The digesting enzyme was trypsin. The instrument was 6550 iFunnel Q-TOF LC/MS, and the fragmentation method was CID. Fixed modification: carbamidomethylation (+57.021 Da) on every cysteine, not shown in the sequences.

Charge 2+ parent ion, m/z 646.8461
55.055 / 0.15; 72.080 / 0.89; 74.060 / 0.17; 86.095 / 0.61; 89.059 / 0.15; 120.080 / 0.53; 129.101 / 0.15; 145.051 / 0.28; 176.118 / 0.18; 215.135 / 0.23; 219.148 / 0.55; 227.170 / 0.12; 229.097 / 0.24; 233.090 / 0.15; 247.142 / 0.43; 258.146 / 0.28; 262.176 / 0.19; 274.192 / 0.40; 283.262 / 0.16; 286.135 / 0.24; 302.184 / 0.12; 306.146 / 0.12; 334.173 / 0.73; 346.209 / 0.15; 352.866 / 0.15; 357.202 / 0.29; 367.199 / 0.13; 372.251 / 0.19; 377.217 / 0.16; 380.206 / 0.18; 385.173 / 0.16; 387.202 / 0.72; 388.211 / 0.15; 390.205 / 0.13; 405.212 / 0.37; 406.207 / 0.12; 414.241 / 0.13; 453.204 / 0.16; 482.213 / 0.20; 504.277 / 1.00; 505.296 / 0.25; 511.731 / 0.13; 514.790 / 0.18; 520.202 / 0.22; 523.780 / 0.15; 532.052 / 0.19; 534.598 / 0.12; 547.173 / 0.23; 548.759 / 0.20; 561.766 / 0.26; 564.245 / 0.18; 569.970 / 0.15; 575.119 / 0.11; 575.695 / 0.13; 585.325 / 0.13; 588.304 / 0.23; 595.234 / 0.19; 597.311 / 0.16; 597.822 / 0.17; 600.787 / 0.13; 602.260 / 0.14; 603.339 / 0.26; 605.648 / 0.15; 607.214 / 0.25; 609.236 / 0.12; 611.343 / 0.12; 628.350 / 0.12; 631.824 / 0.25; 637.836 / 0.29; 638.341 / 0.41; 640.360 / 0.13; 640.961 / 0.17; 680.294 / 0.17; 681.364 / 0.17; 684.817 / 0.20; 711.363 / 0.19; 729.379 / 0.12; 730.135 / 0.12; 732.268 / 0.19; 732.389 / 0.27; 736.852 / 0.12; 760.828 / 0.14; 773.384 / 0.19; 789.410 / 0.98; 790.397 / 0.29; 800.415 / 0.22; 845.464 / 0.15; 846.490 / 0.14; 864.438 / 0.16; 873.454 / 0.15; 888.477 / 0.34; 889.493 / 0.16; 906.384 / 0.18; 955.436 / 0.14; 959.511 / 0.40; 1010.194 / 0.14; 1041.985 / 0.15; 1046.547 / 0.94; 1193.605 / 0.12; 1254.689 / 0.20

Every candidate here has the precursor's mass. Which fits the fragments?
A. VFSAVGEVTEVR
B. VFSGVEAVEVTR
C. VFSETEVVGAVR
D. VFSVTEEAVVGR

A, peptide VFSAVGEVTEVR. The number of matched b and y ions is 14 for A, 10 for B, 8 for C and 8 for D.

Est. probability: 99%
Ion assignments:
imm V 72.080
imm T 74.060
imm F 120.080
a2+ 219.148
b2+ 247.142
internal-SAV 258.146
y2+ 274.192
internal-FSA 306.146
b3+ 334.173
a4+ 377.217
b4-H2O+ 387.202
b4+ 405.212
b5+ 504.277
y10++ 523.780
y5-H2O+ 585.325
y11-H2O++ 588.304
y11++ 597.311
y5+ 603.339
prec-H2O++ 637.836
prec-NH3++ 638.341
y6+ 732.389
b8+ 789.410
y8+ 888.477
y9+ 959.511
y10+ 1046.547
y11+ 1193.605